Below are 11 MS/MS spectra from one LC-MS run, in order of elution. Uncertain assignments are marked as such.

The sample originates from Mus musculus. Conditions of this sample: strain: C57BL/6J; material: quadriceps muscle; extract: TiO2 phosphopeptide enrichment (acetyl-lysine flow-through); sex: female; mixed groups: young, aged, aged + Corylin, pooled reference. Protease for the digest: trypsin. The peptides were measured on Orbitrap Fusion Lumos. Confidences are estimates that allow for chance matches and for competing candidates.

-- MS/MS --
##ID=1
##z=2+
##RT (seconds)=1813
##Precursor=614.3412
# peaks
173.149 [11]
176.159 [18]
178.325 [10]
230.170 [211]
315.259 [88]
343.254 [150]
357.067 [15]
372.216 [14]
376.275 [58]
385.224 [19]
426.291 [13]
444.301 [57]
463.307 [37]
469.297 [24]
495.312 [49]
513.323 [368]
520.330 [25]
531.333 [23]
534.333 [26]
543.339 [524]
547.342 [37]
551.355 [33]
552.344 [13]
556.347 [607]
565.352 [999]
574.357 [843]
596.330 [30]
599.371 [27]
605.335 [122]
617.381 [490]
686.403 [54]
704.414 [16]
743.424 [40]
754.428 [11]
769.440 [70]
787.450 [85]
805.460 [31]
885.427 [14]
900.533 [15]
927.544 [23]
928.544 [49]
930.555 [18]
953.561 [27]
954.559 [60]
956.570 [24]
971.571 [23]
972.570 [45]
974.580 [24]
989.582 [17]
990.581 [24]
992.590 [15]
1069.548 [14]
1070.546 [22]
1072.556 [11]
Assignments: 230.170: intact tag | 315.259: a1 | 343.254: b1 | 376.275: y1 | 426.291: b2-H2O | 444.301: b2 | 463.307: y2 | 513.323: b3-H3PO4 | 520.330: y3 | 565.352: p-H3PO4²⁺ | 599.371: y4-H2O | 605.335: p-H2O²⁺ | 617.381: y4 | 686.403: y5-H3PO4 | 754.428: b6-H3PO4 | 787.450: y6-H3PO4 | 885.427: y6
Possible sequences: {"(+229.16)-ITS(+79.97)PGSK(+229.16)": "firm, 98%"}
Modified residues: a TMT 6/10/11-plex tag on the N-terminus, phosphorylation on S3 and a TMT 6/10/11-plex tag on K7; Molecular formula: C45[13C]8H93N10[15N]2O18P; Error: +0.1 ppm; Share of listed intensity explained: 50%; Residues the ladder does not order: none

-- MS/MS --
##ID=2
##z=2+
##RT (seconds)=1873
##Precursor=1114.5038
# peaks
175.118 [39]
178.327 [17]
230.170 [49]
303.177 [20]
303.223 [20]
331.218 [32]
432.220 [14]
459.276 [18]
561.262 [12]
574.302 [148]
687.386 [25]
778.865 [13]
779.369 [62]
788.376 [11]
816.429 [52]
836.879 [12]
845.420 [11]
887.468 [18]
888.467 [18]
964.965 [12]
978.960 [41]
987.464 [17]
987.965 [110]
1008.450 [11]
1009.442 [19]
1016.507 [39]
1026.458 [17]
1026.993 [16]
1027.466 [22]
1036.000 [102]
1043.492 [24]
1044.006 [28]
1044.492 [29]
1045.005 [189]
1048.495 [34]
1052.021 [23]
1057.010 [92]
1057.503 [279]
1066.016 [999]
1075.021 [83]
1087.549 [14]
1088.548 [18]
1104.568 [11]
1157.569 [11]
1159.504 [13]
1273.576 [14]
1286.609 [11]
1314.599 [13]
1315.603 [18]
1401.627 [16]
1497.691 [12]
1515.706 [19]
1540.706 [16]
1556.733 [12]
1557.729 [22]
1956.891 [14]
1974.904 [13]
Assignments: 175.118: y1 | 230.170: intact tag | 303.223: a1 | 331.218: b1 | 432.220: y3 | 459.276: b2 | 574.302: b3 | 687.386: b4 | 778.865: y13-H3PO4²⁺ | 816.429: b5 | 845.420: y6 | 887.468: b6 | 888.467: b6+i | 1016.507: b7 | 1043.492: y8-H3PO4 | 1044.492: y8-H3PO4+i | 1087.549: b8 | 1088.548: b8+i | 1314.599: y11-H3PO4 | 1315.603: y11-H3PO4+i | 1556.733: y13-H3PO4 | 1557.729: y13-H3PO4+i
Possible sequences: {"(+229.16)-TQDIEAEAS(+79.97)EERQQER": "firm, 99%"}
Modified residues: a TMT 6/10/11-plex tag on the N-terminus and phosphorylation on S9; Molecular formula: C83[13C]4H144N26[15N]O39P; Error: -1.2 ppm; Share of listed intensity explained: 21%; Residues the ladder does not order: S9-E10, E11-Q13, Q14-E15

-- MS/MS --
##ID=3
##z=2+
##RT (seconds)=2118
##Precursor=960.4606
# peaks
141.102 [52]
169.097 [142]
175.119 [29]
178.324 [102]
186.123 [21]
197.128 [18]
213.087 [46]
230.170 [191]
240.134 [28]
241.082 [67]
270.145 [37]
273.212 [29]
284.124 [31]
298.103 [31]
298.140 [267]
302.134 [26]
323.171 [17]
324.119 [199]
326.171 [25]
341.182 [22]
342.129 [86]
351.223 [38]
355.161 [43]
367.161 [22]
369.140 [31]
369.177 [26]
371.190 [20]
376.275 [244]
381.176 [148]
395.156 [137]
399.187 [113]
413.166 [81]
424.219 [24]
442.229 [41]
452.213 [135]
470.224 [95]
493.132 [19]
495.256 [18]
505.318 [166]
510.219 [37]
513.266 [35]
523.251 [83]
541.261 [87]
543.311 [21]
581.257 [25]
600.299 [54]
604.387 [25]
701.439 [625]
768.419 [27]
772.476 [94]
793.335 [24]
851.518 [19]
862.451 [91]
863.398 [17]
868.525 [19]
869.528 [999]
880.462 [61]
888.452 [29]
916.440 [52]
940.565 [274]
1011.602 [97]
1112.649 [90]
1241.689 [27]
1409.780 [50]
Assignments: 141.102: internal AP-CO | 169.097: internal AP | 197.128: internal PV | 230.170: intact tag | 240.134: internal APA | 241.082: b2-H3PO4 | 270.145: internal TAP | 284.124: internal ETA-H2O | 298.140: internal PAE | 302.134: internal ETA | 326.171: internal PVE | 341.182: internal TAPA | 342.129: b3-H3PO4 | 369.177: internal APAE | 376.275: y1 | 399.187: internal ETAP | 413.166: b4-H3PO4 | 470.224: internal PAETA | 493.132: b4-H2O | 505.318: y2 | 510.219: b5-H3PO4 | 541.261: internal PAETAA | 581.257: b6-H3PO4 | 604.387: y3 | 701.439: y4 | 772.476: y5 | 851.518: y6-H2O | 869.528: y6 | 940.565: y7 | 1011.602: y8 | 1112.649: y9 | 1241.689: y10 | 1409.780: y12
Possible sequences: {"(+42.01)-S(+79.97)ETAPAETAAPAPVEK(+229.16)": "fair, 75%", "(+42.01)-SET(+79.97)APAETAAPAPVEK(+229.16)": "speculative, 20%"}

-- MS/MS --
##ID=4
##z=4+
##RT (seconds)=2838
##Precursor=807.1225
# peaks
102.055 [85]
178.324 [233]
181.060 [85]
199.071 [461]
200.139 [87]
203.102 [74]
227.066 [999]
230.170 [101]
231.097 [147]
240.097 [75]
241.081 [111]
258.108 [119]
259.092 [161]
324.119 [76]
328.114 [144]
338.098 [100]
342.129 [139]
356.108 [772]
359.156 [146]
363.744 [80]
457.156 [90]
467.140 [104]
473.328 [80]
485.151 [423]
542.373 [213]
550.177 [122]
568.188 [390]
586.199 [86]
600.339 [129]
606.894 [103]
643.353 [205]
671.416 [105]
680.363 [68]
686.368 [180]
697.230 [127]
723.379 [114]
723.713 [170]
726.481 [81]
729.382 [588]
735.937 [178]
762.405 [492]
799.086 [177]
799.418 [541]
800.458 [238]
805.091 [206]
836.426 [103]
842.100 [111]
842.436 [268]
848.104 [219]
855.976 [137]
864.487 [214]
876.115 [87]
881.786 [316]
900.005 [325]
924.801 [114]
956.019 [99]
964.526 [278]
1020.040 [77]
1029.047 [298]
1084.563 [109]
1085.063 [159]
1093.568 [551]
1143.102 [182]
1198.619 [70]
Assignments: 102.055: imm E | 203.102: internal ET-CO | 227.066: b2-H3PO4 | 230.170: intact tag | 231.097: internal ET | 240.097: internal EQ-H2O | 241.081: internal EE-H2O | 258.108: internal EQ | 259.092: internal EE | 356.108: b3-H3PO4 | 359.156: internal TEQ | 363.744: y4²⁺ | 473.328: y2 | 485.151: b4-H3PO4 | 542.373: y5²⁺ | 586.199: b5-H3PO4 | 600.339: y11³⁺ | 606.894: y6²⁺ | 643.353: y12³⁺ | 671.416: y7²⁺ | 686.368: y13³⁺ | 726.481: y4 | 729.382: y14³⁺ | 735.937: y8²⁺ | 762.405: y15³⁺ | 800.458: y9²⁺ | 805.091: y16³⁺ | 848.104: y17³⁺ | 855.976: y10-NH3²⁺ | 864.487: y10²⁺ | 881.786: y18³⁺ | 900.005: y11²⁺ | 924.801: y19³⁺ | 956.019: y12-NH3²⁺ | 964.526: y12²⁺ | 1020.040: y13-H2O²⁺ | 1029.047: y13²⁺ | 1084.563: y14-H2O²⁺ | 1085.063: y14-NH3²⁺ | 1093.568: y14²⁺ | 1143.102: y15²⁺ | 1198.619: y16-NH3²⁺
Possible sequences: {"(+42.01)-S(+79.97)DEETEQVEEEAQEEEEK(+229.16)PRPK(+229.16)": "firm, 99%"}
Modified residues: acetylation on the N-terminus, phosphorylation on S1, a TMT 6/10/11-plex tag on K18 and a TMT 6/10/11-plex tag on K22; Molecular formula: C125[13C]8H212N31[15N]2O57P; Error: -1.3 ppm; Share of listed intensity explained: 71%; Residues the ladder does not order: S1-E3, P19-R20, P21-K22

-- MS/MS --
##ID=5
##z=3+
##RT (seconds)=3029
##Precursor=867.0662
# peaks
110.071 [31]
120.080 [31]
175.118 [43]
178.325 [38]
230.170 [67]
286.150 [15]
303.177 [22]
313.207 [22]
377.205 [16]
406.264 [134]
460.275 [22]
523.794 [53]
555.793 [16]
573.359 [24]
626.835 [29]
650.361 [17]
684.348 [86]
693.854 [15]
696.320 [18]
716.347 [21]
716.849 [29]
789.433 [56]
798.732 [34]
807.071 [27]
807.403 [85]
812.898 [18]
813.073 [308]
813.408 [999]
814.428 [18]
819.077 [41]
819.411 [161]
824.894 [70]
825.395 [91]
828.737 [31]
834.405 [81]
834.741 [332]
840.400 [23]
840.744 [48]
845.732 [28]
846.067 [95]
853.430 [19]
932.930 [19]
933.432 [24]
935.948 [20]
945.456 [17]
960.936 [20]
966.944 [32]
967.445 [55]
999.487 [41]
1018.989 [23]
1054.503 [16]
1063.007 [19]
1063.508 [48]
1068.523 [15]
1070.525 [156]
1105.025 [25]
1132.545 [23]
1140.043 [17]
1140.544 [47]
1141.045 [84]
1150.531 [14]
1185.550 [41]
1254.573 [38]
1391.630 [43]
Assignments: 110.071: imm H | 120.080: imm F | 175.118: y1 | 230.170: intact tag | 286.150: y3-NH3 | 303.177: y3 | 377.205: b1 | 460.275: b2-CH4SO | 555.793: b7²⁺ | 573.359: b3-CH4SO | 650.361: y6 | 696.320: y13-H3PO4²⁺ | 716.347: b10-H3PO4²⁺ | 716.849: b10-H3PO4²⁺+i | 789.433: b5-CH4SO | 824.894: y15-H3PO4²⁺ | 825.395: y15-H3PO4²⁺+i | 834.405: p-H3PO4³⁺ | 845.732: p-CH4SO³⁺ | 853.430: b5 | 932.930: y17-H3PO4²⁺ | 933.432: y17-H3PO4²⁺+i | 999.487: y9 | 1063.007: y19-H3PO4²⁺ | 1070.525: y10 | 1185.550: y11 | 1254.573: y12-H3PO4 | 1391.630: y13-H3PO4
Possible sequences: {"(+229.16)-M(+15.99)FISETRHS(+79.97)DAGEYTFVAGR": "firm, 99%"}
Modified residues: a TMT 6/10/11-plex tag on the N-terminus, oxidation on M1 and phosphorylation on S9; Molecular formula: C107[13C]4H169N29[15N]O38PS; Error: -0.4 ppm; Share of listed intensity explained: 26%; Residues the ladder does not order: F2-E5, T6-R7, H8-S9, G12-Y14, T15-V17, A18-G19

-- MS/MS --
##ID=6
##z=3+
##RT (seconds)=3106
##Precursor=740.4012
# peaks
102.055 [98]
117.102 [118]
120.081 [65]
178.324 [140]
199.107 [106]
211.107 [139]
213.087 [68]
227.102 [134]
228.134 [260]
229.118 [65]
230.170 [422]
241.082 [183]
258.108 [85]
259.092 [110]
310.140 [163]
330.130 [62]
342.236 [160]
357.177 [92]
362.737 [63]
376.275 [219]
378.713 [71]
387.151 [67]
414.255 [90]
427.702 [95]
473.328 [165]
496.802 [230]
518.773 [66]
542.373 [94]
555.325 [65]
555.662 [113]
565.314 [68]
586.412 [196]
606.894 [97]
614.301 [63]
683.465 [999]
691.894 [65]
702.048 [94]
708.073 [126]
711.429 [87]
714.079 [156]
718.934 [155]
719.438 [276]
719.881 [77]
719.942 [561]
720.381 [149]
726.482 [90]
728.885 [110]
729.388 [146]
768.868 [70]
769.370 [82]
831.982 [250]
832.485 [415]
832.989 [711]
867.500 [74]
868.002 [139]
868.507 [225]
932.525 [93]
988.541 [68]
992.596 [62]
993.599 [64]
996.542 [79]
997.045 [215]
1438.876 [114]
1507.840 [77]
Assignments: 230.170: intact tag | 310.140: internal PPD | 342.236: y4²⁺ | 376.275: y1 | 378.713: b5-H3PO4²⁺ | 414.255: b2-H3PO4 | 427.702: b5²⁺ | 496.802: y7²⁺ | 565.314: b8-H3PO4²⁺ | 586.412: y3 | 614.301: b8²⁺ | 683.465: y4 | 719.881: b11-H3PO4²⁺ | 768.868: b11²⁺ | 769.370: b11²⁺+i | 992.596: y7 | 993.599: y7+i
Possible sequences: {"(+229.16)-TT(+79.97)ARDPIYPPDPPIK(+229.16)": "tentative, 45%", "(+229.16)-T(+79.97)TARDPIYPPDPPIK(+229.16)": "tentative, 40%"}

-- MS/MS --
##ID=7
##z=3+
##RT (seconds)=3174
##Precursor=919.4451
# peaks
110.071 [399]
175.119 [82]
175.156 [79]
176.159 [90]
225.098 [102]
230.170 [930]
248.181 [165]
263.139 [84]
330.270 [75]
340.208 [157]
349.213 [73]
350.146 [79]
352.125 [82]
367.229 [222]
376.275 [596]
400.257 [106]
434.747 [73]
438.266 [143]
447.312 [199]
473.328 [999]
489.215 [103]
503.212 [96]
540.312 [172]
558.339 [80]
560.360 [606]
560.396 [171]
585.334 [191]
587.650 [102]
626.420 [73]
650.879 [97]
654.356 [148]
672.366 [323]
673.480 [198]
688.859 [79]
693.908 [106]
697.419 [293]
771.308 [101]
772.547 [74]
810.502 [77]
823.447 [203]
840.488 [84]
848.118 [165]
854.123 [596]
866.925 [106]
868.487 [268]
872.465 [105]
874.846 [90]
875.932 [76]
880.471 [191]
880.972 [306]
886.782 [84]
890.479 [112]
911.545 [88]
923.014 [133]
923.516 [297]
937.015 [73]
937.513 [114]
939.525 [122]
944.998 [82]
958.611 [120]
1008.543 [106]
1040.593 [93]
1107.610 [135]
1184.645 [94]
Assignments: 110.071: imm H | 225.098: internal HS | 230.170: intact tag | 340.208: y4-H2O²⁺ | 349.213: y4²⁺ | 367.229: b1 | 376.275: y1 | 434.747: b6²⁺ | 438.266: b2 | 473.328: y2 | 560.360: y3 | 585.334: b3 | 654.356: b4-H2O | 672.366: b4 | 697.419: y4 | 810.502: y5 | 840.488: a6 | 868.487: b6 | 886.782: p-H3PO4³⁺ | 911.545: y6 | 939.525: b7 | 1008.543: b8-H3PO4 | 1040.593: y7 | 1107.610: b9-H3PO4 | 1184.645: y9
Possible sequences: {"(+229.16)-HAFSPVAS(+79.97)VES(+79.97)ASGETLHSPK(+229.16)": "good, 90%"}
Modified residues: a TMT 6/10/11-plex tag on the N-terminus, phosphorylation on S8, phosphorylation on S11 and a TMT 6/10/11-plex tag on K21; Molecular formula: C109[13C]8H186N28[15N]2O42P2; Error: +4.0 ppm; Share of listed intensity explained: 55%; Residues the ladder does not order: P5-V6, S8-A12, S13-G14

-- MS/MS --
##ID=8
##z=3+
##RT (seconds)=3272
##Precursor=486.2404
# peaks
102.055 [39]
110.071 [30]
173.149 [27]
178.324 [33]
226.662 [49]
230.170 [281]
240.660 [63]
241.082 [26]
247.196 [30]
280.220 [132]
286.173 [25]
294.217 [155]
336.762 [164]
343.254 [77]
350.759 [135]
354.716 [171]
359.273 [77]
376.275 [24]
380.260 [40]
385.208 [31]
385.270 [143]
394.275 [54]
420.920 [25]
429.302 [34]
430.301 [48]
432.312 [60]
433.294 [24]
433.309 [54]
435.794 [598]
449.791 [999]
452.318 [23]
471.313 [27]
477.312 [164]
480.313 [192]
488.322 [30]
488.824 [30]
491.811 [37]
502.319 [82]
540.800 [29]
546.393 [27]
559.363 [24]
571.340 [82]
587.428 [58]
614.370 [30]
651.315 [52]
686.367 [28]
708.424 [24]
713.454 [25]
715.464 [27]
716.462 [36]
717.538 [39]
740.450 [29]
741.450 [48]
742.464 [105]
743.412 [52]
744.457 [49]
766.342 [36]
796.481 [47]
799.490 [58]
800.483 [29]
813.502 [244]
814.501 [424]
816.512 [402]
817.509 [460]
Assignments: 110.071: imm H | 230.170: intact tag | 240.660: b2²⁺ | 343.254: b1 | 354.716: b4²⁺ | 376.275: y1 | 433.294: y2 | 452.318: a2 | 480.313: b2 | 502.319: y3-H3PO4 | 651.315: y4-H3PO4 | 708.424: b4 | 766.342: y5-H3PO4
Possible sequences: {"(+229.16)-IHLDC(+45.99)S(+79.97)GK(+229.16)": "good, 90%"}
Modified residues: a TMT 6/10/11-plex tag on the N-terminus, methylthio (MMTS) blocking on C5, phosphorylation on S6 and a TMT 6/10/11-plex tag on K8; Molecular formula: C53[13C]8H104N13[15N]2O19PS2; Error: -1.9 ppm; Share of listed intensity explained: 16%; Residues the ladder does not order: L3-D4, C5-S6

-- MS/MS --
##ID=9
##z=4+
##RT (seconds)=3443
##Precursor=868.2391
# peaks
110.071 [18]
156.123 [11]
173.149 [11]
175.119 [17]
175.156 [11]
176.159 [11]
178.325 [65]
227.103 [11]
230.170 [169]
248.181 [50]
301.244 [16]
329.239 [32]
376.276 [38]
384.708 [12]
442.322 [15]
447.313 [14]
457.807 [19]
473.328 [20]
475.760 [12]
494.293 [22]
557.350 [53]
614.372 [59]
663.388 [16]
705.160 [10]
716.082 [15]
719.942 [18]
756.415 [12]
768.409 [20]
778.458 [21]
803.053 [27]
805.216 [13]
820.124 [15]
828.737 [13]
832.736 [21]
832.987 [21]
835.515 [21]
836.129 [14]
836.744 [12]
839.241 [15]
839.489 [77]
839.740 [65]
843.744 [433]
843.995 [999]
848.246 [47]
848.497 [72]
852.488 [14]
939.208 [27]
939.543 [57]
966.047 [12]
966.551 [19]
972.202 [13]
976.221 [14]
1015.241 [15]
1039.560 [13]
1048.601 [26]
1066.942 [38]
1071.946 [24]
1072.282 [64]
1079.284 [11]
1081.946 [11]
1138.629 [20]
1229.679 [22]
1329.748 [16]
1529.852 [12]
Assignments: 230.170: intact tag | 301.244: a1 | 329.239: b1 | 376.276: y1 | 442.322: b2 | 447.313: y2 | 457.807: b4²⁺ | 494.293: y7-H3PO4²⁺ | 557.350: b3 | 614.372: b7²⁺ | 663.388: y4 | 778.458: b10²⁺ | 843.744: p-H3PO4⁴⁺ | 843.995: p-H3PO4⁴⁺+i | 852.488: y11-H3PO4²⁺ | 966.047: y13-H3PO4²⁺ | 966.551: y13-H3PO4²⁺+i | 1229.679: y18-H3PO4²⁺
Possible sequences: {"(+229.16)-VIDK(+229.16)PTDTLNITK(+229.16)EEVS(+79.97)RSEAK(+229.16)": "good, 90%"}
Modified residues: a TMT 6/10/11-plex tag on the N-terminus, a TMT 6/10/11-plex tag on K4, a TMT 6/10/11-plex tag on K13, phosphorylation on S17 and a TMT 6/10/11-plex tag on K22; Molecular formula: C137[13C]16H262N33[15N]4O50P; Error: +0.6 ppm; Share of listed intensity explained: 64%; Residues the ladder does not order: P5-D7, T8-N10, I11-R18, S19-E20

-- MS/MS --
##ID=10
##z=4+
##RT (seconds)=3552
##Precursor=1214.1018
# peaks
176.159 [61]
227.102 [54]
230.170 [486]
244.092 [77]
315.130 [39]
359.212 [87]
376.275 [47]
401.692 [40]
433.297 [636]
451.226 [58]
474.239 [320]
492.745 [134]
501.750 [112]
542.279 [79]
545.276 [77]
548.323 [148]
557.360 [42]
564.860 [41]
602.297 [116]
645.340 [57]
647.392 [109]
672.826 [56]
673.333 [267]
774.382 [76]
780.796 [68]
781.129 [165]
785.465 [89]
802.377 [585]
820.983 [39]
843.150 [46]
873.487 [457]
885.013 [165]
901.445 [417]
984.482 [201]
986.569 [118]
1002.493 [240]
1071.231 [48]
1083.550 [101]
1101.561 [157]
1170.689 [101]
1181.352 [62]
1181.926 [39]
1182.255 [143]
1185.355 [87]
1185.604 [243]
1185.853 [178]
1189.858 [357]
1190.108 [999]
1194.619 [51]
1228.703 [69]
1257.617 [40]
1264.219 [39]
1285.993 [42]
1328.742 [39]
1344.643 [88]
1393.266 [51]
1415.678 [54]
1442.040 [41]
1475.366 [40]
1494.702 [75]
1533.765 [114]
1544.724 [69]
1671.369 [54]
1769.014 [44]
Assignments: 227.102: internal PE | 230.170: intact tag | 244.092: internal NE | 315.130: internal NEA | 359.212: b1 | 376.275: y1 | 433.297: y2 | 474.239: b2 | 545.276: b3 | 548.323: y3 | 557.360: internal QAK(+229.16) | 602.297: b4 | 645.340: a5 | 647.392: y4 | 673.333: b5 | 774.382: a6 | 780.796: y15³⁺ | 781.129: y15³⁺+i | 785.465: y10²⁺ | 802.377: b6 | 820.983: y11²⁺ | 873.487: y6 | 885.013: y12²⁺ | 901.445: b7 | 984.482: b8-H2O | 986.569: y7 | 1002.493: b8 | 1083.550: b9-H2O | 1101.561: b9 | 1170.689: y15²⁺ | 1344.643: b11 | 1415.678: b12 | 1544.724: b13 | 1769.014: y12
Possible sequences: {"(+229.16)-EDAGAEVTVNEAETES(+79.97)QEEADVK(+229.16)DQAK(+229.16)PELPEVDGK(+229.16)": "fair, 65%", "(+229.16)-EDAGAEVTVNEAET(+79.97)ESQEEADVK(+229.16)DQAK(+229.16)PELPEVDGK(+229.16)": "speculative, 30%"}

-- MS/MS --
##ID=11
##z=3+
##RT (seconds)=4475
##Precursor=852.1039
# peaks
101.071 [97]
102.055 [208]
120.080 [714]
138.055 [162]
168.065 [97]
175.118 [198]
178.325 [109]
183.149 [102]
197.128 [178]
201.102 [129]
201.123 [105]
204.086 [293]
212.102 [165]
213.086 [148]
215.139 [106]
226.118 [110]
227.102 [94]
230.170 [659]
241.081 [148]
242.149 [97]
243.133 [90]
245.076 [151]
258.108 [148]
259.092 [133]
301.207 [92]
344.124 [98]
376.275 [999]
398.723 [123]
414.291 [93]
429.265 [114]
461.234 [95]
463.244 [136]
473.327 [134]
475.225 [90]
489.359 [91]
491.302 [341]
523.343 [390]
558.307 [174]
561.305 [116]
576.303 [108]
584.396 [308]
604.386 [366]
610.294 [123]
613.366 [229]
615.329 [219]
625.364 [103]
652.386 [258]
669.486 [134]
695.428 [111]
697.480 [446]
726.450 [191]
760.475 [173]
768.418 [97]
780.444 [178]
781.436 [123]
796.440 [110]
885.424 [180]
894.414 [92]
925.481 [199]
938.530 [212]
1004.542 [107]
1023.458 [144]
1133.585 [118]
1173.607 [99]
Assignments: 102.055: imm E | 230.170: intact tag | 376.275: y1 | 491.302: y2 | 604.386: y3 | 615.329: y9-NH3²⁺ | 760.475: y5 | 796.440: b6-H3PO4 | 894.414: b6 | 925.481: b7-H3PO4 | 1004.542: y7 | 1023.458: b7 | 1133.585: y8
Possible sequences: {"(+229.16)-SPLS(+79.97)AEELTAIEDEGVLDK(+229.16)": "tentative, 50%", "(+229.16)-S(+79.97)PLSAEELTAIEDEGVLDK(+229.16)": "speculative, 35%"}